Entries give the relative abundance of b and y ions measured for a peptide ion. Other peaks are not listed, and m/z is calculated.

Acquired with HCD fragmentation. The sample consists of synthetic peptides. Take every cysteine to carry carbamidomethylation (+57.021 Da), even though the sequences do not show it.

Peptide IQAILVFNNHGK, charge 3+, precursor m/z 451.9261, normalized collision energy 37
147.113 12 y1
204.134 28 y2
242.150 53 b2
313.187 79 b3
341.193 61 y3
358.677 14 y6++
408.212 9 y7++
426.271 21 b4
455.236 23 y4
539.355 2 b5
569.279 44 y5
716.347 100 y6
815.416 57 y7
928.500 32 y8
1041.584 2 y9

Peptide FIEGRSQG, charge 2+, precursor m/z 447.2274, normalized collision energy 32
261.160 5 b2
291.130 2 y3
447.231 2 y4
504.252 20 y5
633.295 100 y6
746.379 16 y7

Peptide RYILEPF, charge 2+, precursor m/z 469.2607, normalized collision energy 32
166.086 5 y1
263.139 86 y2
320.172 2 b2
433.256 15 b3
546.340 26 b4
675.382 100 b5

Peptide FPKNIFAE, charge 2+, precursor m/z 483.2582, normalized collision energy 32
148.060 100 y1
219.098 60 y2
245.128 7 b2
373.223 20 b3
409.732 16 b7++
487.266 17 b4
600.350 62 b5
721.388 13 y6
747.419 38 b6
818.456 35 b7

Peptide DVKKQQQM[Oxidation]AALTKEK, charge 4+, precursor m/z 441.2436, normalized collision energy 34
147.113 100 y1
202.629 2 y3++
215.103 27 b2
253.153 20 y4++
276.155 53 y2
285.828 5 b7+++
309.695 12 y5++
334.839 30 b8+++
345.213 5 y6++
364.208 3 b6++
404.250 39 y3
428.238 53 b7++
473.926 6 y12+++
501.755 32 b8++
505.298 100 y4
516.624 21 y13+++
518.279 9 y9++
537.274 24 b9++
539.287 38 b14+++
572.793 15 b10++
582.308 6 y10++
618.382 50 y5
689.419 17 y6
710.385 9 y12++
760.456 8 y7